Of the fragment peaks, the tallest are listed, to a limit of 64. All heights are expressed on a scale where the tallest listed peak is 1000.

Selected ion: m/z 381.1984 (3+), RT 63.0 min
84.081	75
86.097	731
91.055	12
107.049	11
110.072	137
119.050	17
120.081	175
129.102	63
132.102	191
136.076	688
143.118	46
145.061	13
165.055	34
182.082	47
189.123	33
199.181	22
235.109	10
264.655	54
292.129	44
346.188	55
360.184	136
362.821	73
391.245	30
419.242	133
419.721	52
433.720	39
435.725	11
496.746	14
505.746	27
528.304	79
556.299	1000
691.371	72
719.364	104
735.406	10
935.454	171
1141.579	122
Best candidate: RYVHYFSGL 0.99
Monoisotopic mass: 1140.5716 Da | Precursor mass error: +1.5 ppm | Bonds covered: 6 of 8 | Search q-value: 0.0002 | Protein match: Tensin-1 (TNS1, Q9HBL0) | Position in protein: 289-297 | Protein's organism: Homo sapiens | Observed mass: 1140.573 Da | Order taken from the database: R1-V3
Peak labels:
132.102	y1
189.123	y2
419.242	b3
556.299	b4
719.364	b5
360.184	b5++
433.720	b6++
505.746	b8++
935.454	b7-H2O
496.746	b8-H2O++
391.245	a3
528.304	a4
691.371	a5
1141.579	parent
145.061	internal SG
235.109	internal FS
292.129	internal FSG
86.097	immonium L/I
110.072	immonium H
120.081	immonium F
136.076	immonium Y

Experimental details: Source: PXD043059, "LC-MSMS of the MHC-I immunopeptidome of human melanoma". Taxon: Homo sapiens. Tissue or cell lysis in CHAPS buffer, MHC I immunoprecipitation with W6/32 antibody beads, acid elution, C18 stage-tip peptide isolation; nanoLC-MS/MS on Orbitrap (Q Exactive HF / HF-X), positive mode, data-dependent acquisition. Sample details: extract: MHC class I immunoprecipitated peptides. Note that the peptides were measured with no protease digestion.